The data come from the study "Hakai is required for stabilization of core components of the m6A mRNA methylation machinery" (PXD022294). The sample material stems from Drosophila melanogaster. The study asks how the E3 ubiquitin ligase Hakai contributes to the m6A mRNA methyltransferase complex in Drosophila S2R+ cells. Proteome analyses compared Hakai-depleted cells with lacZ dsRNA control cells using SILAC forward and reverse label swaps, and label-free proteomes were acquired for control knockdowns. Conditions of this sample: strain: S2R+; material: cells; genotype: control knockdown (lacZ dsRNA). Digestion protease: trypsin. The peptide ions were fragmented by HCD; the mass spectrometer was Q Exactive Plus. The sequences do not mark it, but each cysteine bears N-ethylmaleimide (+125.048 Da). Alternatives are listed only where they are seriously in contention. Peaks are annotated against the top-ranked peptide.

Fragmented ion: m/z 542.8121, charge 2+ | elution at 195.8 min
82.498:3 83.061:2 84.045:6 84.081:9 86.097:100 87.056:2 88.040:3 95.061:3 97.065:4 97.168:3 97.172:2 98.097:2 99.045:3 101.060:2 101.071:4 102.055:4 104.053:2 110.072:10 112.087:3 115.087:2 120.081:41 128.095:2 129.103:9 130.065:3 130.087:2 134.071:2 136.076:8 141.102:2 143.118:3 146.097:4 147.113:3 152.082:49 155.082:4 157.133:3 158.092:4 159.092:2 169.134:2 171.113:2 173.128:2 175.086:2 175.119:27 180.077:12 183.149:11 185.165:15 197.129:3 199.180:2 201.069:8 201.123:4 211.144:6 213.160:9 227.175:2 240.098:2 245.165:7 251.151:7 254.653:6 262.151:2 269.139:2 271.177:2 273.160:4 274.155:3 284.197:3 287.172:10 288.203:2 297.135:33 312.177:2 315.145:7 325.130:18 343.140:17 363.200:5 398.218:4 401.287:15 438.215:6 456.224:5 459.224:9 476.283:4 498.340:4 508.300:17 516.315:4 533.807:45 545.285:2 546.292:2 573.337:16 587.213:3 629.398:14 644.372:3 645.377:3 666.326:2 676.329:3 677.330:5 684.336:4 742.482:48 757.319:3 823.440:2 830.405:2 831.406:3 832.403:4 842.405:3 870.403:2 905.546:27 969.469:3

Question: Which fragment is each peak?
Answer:
- y1, 175.12
- y2, 288.20
- y3, 401.29
- y4, 516.32
- y5, 629.40
- y6, 742.48
- y7, 905.55
- b1, 180.08
- b2, 343.14
- b3, 456.22
- b5, 684.34
- y1-NH3, 158.09
- y2-NH3, 271.18
- b2-H2O, 325.13
- b3-H2O, 438.22
- b5-H2O, 666.33
- a1, 152.08
- a2, 315.15
- precursor-H2O++, 533.81
- internal-IL-CO, 199.18
- internal-IL, 227.18
- imm. L/I, 86.10
- imm. D, 88.04
- imm. H, 110.07
- imm. R-NH3, 112.09
- imm. Y, 136.08

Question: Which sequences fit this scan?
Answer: [Acetyl]-HYILDLLR
Match probability: 85%
Next best: another sequence or form (15%)

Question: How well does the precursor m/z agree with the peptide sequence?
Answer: m/z calculated: 542.8111. Resulting error: +1.8 ppm.

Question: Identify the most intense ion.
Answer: Peak m/z 86.097 -> imm. L/I: the immonium ion of leucine or isoleucine.